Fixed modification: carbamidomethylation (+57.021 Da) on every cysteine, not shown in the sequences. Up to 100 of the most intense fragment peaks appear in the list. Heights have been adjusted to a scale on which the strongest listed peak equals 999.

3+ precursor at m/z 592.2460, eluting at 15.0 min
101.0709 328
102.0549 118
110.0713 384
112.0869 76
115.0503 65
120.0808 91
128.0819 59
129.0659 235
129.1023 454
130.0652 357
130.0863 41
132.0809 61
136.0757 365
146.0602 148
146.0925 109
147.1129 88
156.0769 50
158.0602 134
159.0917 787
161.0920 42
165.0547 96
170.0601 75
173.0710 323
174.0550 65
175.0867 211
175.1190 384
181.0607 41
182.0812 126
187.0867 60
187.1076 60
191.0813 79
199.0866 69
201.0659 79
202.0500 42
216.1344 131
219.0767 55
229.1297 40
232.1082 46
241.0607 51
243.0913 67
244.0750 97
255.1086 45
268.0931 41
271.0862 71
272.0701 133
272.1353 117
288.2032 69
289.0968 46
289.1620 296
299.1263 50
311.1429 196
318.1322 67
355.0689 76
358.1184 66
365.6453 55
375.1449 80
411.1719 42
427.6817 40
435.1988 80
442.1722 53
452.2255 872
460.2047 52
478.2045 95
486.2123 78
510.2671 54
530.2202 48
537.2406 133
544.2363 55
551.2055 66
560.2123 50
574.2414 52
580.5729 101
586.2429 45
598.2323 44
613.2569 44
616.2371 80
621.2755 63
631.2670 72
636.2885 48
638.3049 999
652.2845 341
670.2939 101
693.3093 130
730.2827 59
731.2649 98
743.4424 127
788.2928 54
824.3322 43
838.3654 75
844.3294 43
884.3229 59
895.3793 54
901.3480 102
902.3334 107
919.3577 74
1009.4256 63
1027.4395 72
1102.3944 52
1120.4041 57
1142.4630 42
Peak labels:
175.1190: y1
289.1620: y2
452.2255: y3
638.3049: y4
1027.4395: y8
1142.4630: y9
289.0968: b2
919.3577: b9
272.1353: y2-NH3
435.1988: y3-NH3
621.2755: y4-NH3
311.1429: y4-NH3²⁺
271.0862: b2-H2O
272.0701: b2-NH3
358.1184: b3-H2O
486.2123: b4-H2O
616.2371: b5-NH3
730.2827: b6-H2O
731.2649: b6-NH3
365.6453: b6-H2O²⁺
788.2928: b7-NH3
844.3294: b8-H2O
901.3480: b9-H2O
902.3334: b9-NH3
1120.4041: b10-NH3
560.2123: b10-H2O²⁺
101.0709: a1
586.2429: precursor-H2O³⁺
115.0503: int GG
216.1344: int SK
460.2047: int SKED
102.0549: immonium E
112.0869: immonium R-NH3
136.0757: immonium Y
159.0917: immonium W
Plausible peptides:
  QCSKEDGGGW(+31.99)WYNR, probability 0.90
Modified residues: dioxidation on W10
Monoisotopic mass: 1773.7165 Da
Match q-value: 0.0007
Species: Mus musculus
Residues whose order the peaks leave open: Q1-C2, S3-E5

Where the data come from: Species: Mus musculus. Sample details: material: blood plasma. The proteins underwent trypsin digestion. Fragmentation used: HCD.